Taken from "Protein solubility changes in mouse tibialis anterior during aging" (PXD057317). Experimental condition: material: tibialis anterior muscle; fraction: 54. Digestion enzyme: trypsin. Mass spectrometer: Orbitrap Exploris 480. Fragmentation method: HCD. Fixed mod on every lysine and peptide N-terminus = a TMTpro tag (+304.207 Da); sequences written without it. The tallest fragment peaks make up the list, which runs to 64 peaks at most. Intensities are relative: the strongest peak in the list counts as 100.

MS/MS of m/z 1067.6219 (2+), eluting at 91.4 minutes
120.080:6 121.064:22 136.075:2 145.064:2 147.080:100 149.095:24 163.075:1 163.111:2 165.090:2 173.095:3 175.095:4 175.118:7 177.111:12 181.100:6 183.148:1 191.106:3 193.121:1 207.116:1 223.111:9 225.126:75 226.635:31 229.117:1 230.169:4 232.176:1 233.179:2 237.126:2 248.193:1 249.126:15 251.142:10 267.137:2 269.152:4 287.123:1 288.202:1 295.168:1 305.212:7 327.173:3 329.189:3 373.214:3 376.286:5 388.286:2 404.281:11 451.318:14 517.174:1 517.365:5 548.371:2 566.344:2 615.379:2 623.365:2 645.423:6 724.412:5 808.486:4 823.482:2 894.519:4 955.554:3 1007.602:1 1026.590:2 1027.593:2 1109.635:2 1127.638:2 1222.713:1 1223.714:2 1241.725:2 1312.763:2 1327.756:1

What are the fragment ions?
y1 +K: 451.318
y2 +D: 566.344
y3 +G: 623.365
y4 +T: 724.412
y5 +V: 823.482
y6 +A: 894.519
y7 +I: 1007.602
b1 +V: 404.281
b2 +I: 517.365
b3 +Q: 645.423
b4 +Y: 808.486
b5 +F: 955.554
b6 +A: 1026.590
b7 +T: 1127.638
b7-H2O: 1109.635
b8-H2O: 1222.713
a1: 376.286
Imm-F: 120.080
Imm-Y: 136.075
whole tag: 305.212
b8-H2O+i: 1223.714

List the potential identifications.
{"VIQYFATIAVTGDK": "99%"}

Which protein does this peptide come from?
Myosin-2 (Myh2, G3UW82), residues 192 to 205 (shared; other genes: 3).

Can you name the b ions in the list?
b1, b2, b3, b4, b5, b6 and b7.